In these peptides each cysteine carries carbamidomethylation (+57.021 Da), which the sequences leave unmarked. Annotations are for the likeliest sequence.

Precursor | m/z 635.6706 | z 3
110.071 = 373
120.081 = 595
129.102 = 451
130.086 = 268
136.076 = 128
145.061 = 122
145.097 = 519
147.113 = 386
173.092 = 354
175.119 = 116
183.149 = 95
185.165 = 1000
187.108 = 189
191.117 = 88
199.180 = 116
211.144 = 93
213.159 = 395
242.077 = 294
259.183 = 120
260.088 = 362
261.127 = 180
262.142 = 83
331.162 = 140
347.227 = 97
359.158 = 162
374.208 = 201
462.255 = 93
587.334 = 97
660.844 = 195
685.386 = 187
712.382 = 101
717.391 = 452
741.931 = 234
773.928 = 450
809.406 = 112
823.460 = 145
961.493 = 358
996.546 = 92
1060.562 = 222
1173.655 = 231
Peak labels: 147.113 [y1 +K], 262.142 [y2 +D], 961.493 [y9], 1060.562 [y10 +V], 1173.655 [y11 +L], 587.334 [y11 2+], 660.844 [y12 2+ +M(+15.99)], 717.391 [y13 2+ +I], 773.928 [y14 2+ +I], 823.460 [y15 2+ +V], 145.061 [b2 +GS], 260.088 [b3 +D], 359.158 [b4 +V], 129.102 [y1-H2O], 130.086 [y1-NH3], 685.386 [y13-CH4SO 2+], 741.931 [y14-CH4SO 2+], 242.077 [b3-H2O], 331.162 [a4], 374.208 [int(IIM(+15.99))]
Top hit: GSDVIIM(+15.99)LVGNKTDLADK
Posterior probability: 0.99
Monoisotopic mass: 1903.9925 Da
Error: -1.3 ppm
Intensity explained: 51%
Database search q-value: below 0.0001
Neutral mass: 1903.990 Da
Order taken from the database: G1-S2, G10-A16

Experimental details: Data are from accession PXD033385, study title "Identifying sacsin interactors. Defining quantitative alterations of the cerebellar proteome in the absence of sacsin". Species listed for the study: Homo sapiens and Mus musculus. Sample conditions: strain: C57BL/6; material: cerebellum; genotype: Sacs knockout; extract: whole tissue lysate (8 M urea); method: Orbitrap Exploris 480. Proteins were proteolysed with trypsin. Fragmentation type: HCD.